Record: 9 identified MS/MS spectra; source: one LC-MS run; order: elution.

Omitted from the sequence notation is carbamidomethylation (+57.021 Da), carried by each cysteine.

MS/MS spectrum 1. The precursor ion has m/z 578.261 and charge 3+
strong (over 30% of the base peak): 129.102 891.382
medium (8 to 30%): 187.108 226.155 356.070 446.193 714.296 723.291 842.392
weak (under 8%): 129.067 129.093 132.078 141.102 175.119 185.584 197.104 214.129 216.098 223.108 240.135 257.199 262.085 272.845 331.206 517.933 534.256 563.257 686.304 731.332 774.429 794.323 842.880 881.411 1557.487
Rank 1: GRPNCEKPACMQER
Probability correct: 0.99
Modified residues: only the fixed ones
Elemental formula: C67H113N25O23S3
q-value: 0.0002
Fragment ions: y1 (175.119), b2-NH3 (197.104), b2 (214.129), int KP (226.155), y7²⁺ (446.193), y4 (563.257), a6 (686.304), b6 (714.296), y5 (723.291), y6 (794.323), b7 (842.392), y7 (891.382)

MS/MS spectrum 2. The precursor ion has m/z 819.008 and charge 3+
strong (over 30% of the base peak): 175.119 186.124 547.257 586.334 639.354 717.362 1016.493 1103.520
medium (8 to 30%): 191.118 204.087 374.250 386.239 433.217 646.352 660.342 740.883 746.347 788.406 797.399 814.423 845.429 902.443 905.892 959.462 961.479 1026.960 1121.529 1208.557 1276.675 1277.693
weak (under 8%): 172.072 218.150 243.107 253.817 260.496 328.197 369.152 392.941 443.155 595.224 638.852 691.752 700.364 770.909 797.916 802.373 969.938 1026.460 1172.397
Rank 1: GGSSGNGAEEGDNGYSGGGGAGLNSNGR
Probability correct: 0.90
Modified residues: none
Elemental formula: C93H143N35O44
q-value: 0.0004
Fragment ions: int GN (172.072), y1 (175.119), int NGA (243.107), y4 (433.217), b6-NH3 (443.155), y5 (547.257), y6 (660.342), y7 (717.362), y8 (788.406), y9 (845.429), y10 (902.443), y11 (959.462), y12 (1016.493), y13 (1103.520), b14-NH3 (1172.397)

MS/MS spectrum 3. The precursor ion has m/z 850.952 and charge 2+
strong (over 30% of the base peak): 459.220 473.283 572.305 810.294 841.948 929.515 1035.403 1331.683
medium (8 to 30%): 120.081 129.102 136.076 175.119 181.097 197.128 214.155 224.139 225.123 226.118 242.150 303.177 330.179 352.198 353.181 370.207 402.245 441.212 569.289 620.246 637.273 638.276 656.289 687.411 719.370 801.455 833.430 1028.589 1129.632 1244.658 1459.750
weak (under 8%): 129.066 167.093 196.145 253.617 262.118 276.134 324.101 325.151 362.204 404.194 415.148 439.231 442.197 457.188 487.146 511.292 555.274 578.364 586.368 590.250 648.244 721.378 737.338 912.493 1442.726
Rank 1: QLQSDTVQNTLAVQR
Probability correct: 0.99
Modified residues: none
Elemental formula: C70H121N23O26
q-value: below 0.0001
Fragment ions: y1 (175.119), a2 (214.155), b2-H2O (224.139), b2-NH3 (225.123), b2 (242.150), y2 (303.177), b3-H2O (352.198), b3-NH3 (353.181), b3 (370.207), y3 (402.245), b4-H2O (439.231), y4 (473.283), y5 (586.368), b6-NH3 (656.289), y6 (687.411), y13-H2O²⁺ (721.378), y7 (801.455), precursor-H2O²⁺ (841.948), y8-NH3 (912.493), y8 (929.515), y9 (1028.589), y10 (1129.632), y11 (1244.658), y12 (1331.683), y13-NH3 (1442.726), y13 (1459.750)

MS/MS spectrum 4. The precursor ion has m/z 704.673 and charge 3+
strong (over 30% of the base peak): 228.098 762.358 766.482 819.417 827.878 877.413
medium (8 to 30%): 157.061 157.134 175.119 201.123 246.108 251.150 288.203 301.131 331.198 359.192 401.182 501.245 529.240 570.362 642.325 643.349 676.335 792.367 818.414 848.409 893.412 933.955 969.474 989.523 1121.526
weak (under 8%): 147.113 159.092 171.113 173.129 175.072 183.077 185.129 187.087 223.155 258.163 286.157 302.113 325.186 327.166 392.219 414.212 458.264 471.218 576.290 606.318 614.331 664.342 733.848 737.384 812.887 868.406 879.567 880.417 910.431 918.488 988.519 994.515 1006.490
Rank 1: SSAIVMGDSIRDSEMASSLR
Probability correct: 0.99
Modified residues: none
Elemental formula: C84H146N26O33S2
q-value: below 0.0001
Fragment ions: b2-H2O (157.061), int AI-CO (157.134), int SI-CO (173.129), b2 (175.072), y1 (175.119), int AI (185.129), int SI (201.123), b3-H2O (228.098), b3 (246.108), y2 (288.203), a4 (331.198), b4 (359.192), b5 (458.264), y6 (664.342), y12²⁺ (676.335), y13²⁺ (733.848), y14²⁺ (762.358), y15²⁺ (827.878), y16-H2O²⁺ (868.406), y16²⁺ (877.413), y8 (880.417), y17²⁺ (933.955), y18²⁺ (969.474)

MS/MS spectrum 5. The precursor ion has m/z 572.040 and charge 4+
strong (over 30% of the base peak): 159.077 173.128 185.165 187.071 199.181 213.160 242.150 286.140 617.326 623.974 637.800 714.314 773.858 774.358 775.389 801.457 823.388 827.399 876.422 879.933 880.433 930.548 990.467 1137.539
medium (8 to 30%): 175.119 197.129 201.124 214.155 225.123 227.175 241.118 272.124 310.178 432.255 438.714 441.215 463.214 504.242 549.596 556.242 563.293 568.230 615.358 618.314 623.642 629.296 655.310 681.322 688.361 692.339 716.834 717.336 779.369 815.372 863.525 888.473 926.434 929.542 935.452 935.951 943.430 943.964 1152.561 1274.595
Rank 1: DAVLQIVNSAHFNPSEMKER
Probability correct: 0.99
Modified residues: none
Elemental formula: C98H157N29O32S
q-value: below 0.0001
Fragment ions: a2 (159.077), y1 (175.119), b2 (187.071), b3 (286.140), y3 (432.255), y7²⁺ (438.714), y4 (563.293), y10²⁺ (637.800), y5 (692.339), y12²⁺ (716.834), y12²⁺ iso1 (717.336), y13²⁺ (773.858), y13²⁺ iso1 (774.358), y6 (779.369), y14²⁺ (823.388), y7 (876.422), y15²⁺ (879.933), y15²⁺ iso1 (880.433), y16-NH3²⁺ (935.452), y16-NH3²⁺ iso1 (935.951), y16²⁺ (943.964), y8 (990.467), y9 (1137.539), y10 (1274.595)

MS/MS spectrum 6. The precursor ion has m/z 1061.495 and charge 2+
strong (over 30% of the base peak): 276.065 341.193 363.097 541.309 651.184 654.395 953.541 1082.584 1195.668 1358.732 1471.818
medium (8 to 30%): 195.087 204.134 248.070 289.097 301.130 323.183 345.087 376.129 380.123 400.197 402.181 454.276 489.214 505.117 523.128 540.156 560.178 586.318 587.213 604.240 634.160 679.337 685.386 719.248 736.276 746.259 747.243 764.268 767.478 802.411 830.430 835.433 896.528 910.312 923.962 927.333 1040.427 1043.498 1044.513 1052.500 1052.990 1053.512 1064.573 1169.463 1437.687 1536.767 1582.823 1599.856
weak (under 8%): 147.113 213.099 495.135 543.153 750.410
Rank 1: CDSCQLYLEGEIISIHGK
Probability correct: 0.90
Modified residues: only the fixed ones
Elemental formula: C90H144N24O31S2
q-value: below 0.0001
Fragment ions: y1 (147.113), int HG (195.087), y2 (204.134), a2 (248.070), b2 (276.065), int CQ (289.097), y3-H2O (323.183), y3 (341.193), b3-H2O (345.087), b3 (363.097), int SCQ (376.129), int CQL (402.181), y4 (454.276), int SCQL (489.214), a4 (495.135), b4-H2O (505.117), b4 (523.128), y5 (541.309), b5-NH3 (634.160), b5 (651.184), y6 (654.395), a6 (736.276), b6-H2O (746.259), b6-NH3 (747.243), b6 (764.268), y7 (767.478), y8 (896.528), b7-NH3 (910.312), b7 (927.333), y9 (953.541), b8 (1040.427), precursor-H2O²⁺ (1052.500), precursor-NH3²⁺ (1052.990), y10-H2O (1064.573), y10 (1082.584), b9 (1169.463), y11 (1195.668), y12 (1358.732), y13 (1471.818)

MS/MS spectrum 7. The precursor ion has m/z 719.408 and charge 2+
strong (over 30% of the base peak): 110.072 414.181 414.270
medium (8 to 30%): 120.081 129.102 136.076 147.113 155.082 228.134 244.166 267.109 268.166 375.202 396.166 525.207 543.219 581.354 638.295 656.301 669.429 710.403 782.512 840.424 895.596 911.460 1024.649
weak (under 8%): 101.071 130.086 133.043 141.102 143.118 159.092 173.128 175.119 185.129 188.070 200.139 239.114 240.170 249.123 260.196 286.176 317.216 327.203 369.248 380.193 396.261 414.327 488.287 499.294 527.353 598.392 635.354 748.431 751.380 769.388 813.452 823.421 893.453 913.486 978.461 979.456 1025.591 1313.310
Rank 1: EFHELIAAIPGIK
Probability correct: 0.99
Modified residues: none
Elemental formula: C68H108N16O18
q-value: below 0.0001
Fragment ions: imm. H (110.072), imm. F (120.081), y1-H2O (129.102), y1-NH3 (130.086), y1 (147.113), int PG (155.082), int IA (185.129), int HE-CO (239.114), a2 (249.123), y2 (260.196), int HE (267.109), int IPG (268.166), y3 (317.216), int LIAA (369.248), int HEL (380.193), b3-H2O (396.166), y4-H2O (396.261), b3 (414.181), y4 (414.270), b4-H2O (525.207), y5 (527.353), b4 (543.219), y11²⁺ (581.354), y6 (598.392), b5-H2O (638.295), b5 (656.301), y7 (669.429), precursor-H2O²⁺ (710.403), b6-H2O (751.380), b6 (769.388), y8 (782.512), b7 (840.424), b8-H2O (893.453), y9 (895.596), b8 (911.460)

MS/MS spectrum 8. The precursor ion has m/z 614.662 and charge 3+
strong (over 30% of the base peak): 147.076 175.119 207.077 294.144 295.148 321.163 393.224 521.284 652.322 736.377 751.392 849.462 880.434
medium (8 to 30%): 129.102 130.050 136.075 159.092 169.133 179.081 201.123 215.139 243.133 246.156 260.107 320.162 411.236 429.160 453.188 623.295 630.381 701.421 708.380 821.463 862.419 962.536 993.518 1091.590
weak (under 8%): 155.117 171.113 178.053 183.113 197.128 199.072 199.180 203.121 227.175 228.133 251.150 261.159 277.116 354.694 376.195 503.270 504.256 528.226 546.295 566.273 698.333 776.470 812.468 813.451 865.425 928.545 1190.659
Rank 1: WEHLGLILEVMQFAR
Probability correct: 0.99
Modified residues: none
Elemental formula: C86H132N22O21S
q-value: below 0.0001
Fragment ions: imm. W (159.092), int LG (171.113), y1 (175.119), int LI-CO (199.180), int LE-CO (215.139), int LI (227.175), int LE (243.133), y2 (246.156), int HL (251.150), int MQ (260.107), y6²⁺ (376.195), y3 (393.224), b3 (453.188), y4-H2O (503.270), y4-NH3 (504.256), y4 (521.284), b9²⁺ (546.295), b4 (566.273), b5 (623.295), y5 (652.322), a6 (708.380), b6 (736.377), y6 (751.392), a7 (821.463), b7 (849.462), y7-H2O (862.419), y7 (880.434), b8 (962.536), y8 (993.518), b9 (1091.590), b10 (1190.659)

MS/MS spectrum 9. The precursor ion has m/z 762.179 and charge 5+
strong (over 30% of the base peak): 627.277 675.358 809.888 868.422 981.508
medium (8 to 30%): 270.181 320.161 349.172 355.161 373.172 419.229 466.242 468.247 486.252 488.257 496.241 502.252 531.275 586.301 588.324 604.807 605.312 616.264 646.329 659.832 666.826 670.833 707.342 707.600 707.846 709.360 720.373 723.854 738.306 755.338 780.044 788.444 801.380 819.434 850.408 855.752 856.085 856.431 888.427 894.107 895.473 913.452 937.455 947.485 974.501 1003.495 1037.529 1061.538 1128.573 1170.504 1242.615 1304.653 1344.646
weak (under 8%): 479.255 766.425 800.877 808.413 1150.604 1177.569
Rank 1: HTNIKDFFPAFQGDPHKLEDVQNFILQMFDSK
Probability correct: 0.99
Modified residues: none
Elemental formula: C175H256N44O50S
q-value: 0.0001
Fragment ions: y3 (349.172), b4 (466.242), int KLED (486.252), y4 (496.241), b8²⁺ (502.252), b10²⁺ (586.301), y5 (627.277), b11²⁺ (659.832), b6 (709.360), b12²⁺ (723.854), y6-NH3 (738.306), y6 (755.338), b20³⁺ (780.044), b14-H2O²⁺ (800.877), b14-NH3²⁺ (801.380), b14²⁺ (809.888), y7-H2O (850.408), b22³⁺ (855.752), b22³⁺ iso1 (856.085), b7 (856.431), y7 (868.422), y8 (981.508), b8 (1003.495), y17-H2O²⁺ (1037.529), y9 (1128.573), y10 (1242.615)

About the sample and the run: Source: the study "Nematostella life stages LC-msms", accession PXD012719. In terms of species, the sample is from Nematostella vectensis. Cleavage enzyme: trypsin. Acquired on Q Exactive with HCD.